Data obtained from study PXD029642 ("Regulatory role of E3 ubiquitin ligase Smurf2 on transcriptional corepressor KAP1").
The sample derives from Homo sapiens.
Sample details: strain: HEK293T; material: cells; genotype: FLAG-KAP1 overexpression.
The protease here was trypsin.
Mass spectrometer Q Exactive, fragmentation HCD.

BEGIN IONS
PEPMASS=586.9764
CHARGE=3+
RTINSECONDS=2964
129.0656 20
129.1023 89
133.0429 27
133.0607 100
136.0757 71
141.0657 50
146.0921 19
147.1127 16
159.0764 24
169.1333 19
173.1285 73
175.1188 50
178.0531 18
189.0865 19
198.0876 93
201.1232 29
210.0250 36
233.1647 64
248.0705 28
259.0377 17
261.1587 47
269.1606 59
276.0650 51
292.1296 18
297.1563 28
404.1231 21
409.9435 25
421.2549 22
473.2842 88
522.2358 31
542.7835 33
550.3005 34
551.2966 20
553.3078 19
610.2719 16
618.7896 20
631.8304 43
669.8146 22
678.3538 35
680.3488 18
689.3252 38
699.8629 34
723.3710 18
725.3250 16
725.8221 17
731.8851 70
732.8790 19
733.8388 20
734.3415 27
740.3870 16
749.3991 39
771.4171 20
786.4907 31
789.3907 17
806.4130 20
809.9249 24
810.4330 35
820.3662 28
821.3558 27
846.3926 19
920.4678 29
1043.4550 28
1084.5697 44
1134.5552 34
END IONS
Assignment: (carb)-PGVTVKDVNQQEFVR (likely, 80%)
Assignments: b1 = 141.0657; y1 = 175.1188; b2 = 198.0876; a3 = 269.1606; b3 = 297.1563; y3 = 421.2549; y4 = 550.3005; y10^2 = 631.8304; y5 = 678.3538; b7-17 = 723.3710; y12^2 = 731.8851; b7 = 740.3870; y6-17 = 789.3907; y6 = 806.4130; y14^2 = 809.9249; y14^2 iso1 = 810.4330; y7 = 920.4678; y9 = 1134.5552